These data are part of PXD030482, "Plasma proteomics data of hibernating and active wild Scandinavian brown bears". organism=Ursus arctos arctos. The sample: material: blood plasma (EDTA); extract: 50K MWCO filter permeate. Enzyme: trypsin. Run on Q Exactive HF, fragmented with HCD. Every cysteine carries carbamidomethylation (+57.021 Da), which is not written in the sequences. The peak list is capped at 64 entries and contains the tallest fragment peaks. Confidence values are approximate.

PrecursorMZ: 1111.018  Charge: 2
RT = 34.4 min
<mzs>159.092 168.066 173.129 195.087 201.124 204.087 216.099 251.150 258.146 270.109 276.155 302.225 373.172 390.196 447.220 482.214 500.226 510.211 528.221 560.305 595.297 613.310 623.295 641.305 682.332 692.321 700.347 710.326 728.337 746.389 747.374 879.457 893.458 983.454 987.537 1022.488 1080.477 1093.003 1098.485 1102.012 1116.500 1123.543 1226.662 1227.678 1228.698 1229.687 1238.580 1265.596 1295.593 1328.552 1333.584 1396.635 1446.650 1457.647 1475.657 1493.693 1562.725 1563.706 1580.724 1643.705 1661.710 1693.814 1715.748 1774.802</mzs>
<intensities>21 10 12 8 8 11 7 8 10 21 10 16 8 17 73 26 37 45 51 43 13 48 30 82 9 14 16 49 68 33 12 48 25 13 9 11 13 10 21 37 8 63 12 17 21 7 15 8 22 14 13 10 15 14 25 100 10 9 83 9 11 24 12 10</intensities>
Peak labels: y2 at 276.155; y3 at 390.196; y4 at 447.220; y5 at 560.305; y6 at 746.389; y7 at 893.458; y8 at 1022.488; y9 at 1123.543; y10 at 1238.580; y11 at 1295.593; y12 at 1396.635; y13 at 1493.693; y14 at 1580.724; y15 at 1693.814; b5 at 528.221; b6 at 641.305; b7 at 728.337; b10 at 983.454; b11 at 1098.485; b14 at 1475.657; b15 at 1661.710; b16 at 1774.802; y2-H2O at 258.146; y3-NH3 at 373.172; y14-H2O at 1562.725; y14-NH3 at 1563.706; b5-H2O at 510.211; b6-H2O at 623.295; b7-H2O at 710.326; b11-H2O at 1080.477; b14-H2O at 1457.647; b15-H2O at 1643.705; a5 at 500.226; a6 at 613.310; a7 at 700.347; p-H2O²⁺ at 1102.012; int. LS-CO at 173.129; int. GH at 195.087; int. LS at 201.124; int. HL at 251.150; imm. W at 159.092
Peptide call: EGFGHLSPTGN(deam)TEFWLGNEK
Confidence in the match: 0.99
Could also be: none close
Modified residues: deamidation on N11; Share of listed intensity explained: 78%; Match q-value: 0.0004; Neutral mass: 2220.021 Da